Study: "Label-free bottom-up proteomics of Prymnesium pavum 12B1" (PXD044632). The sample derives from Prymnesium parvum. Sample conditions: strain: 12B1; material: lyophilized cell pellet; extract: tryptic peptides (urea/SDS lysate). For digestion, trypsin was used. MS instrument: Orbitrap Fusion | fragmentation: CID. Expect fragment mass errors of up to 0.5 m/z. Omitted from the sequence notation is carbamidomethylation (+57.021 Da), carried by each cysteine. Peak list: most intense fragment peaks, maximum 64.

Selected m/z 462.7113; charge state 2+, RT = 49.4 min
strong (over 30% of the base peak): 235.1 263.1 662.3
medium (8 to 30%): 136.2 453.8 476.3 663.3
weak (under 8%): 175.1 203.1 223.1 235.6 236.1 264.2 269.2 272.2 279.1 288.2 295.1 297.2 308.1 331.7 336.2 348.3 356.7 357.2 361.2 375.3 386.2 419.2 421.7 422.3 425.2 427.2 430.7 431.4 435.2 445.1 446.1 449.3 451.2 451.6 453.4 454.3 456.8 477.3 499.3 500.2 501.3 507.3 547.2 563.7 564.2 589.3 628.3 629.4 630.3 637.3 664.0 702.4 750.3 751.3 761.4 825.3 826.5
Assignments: 175.1 y(1) +R, 361.2 y(3) +GE, 476.3 y(4) +D, 662.3 y(5) +W, 825.3 y(6) +Y, 263.1 b(2) +VY, 449.3 b(3) +W, 564.2 b(4) +D, 750.3 b(6) +GE, 235.1 a(2), 453.8 precursor-H2O++, 136.2 immonium Y, 477.3 y(4) M+1, 663.3 y(5) M+1, 751.3 b(6) M+1, 826.5 y(6) M+1
Best hit: VYWDGER
P(correct): 95%
Next best: -
Monoisotopic mass: 923.4137 Da
Precursor error: -6.1 ppm
Matched intensity: 71%
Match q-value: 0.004
Source protein: Alpha-L-arabinofuranosidase B catalytic domain-containing protein (AB1Y20_008860, A0AB34IRQ4)
Location: 269-275
Taxon: Prymnesium parvum
Neutral mass: 923.408 Da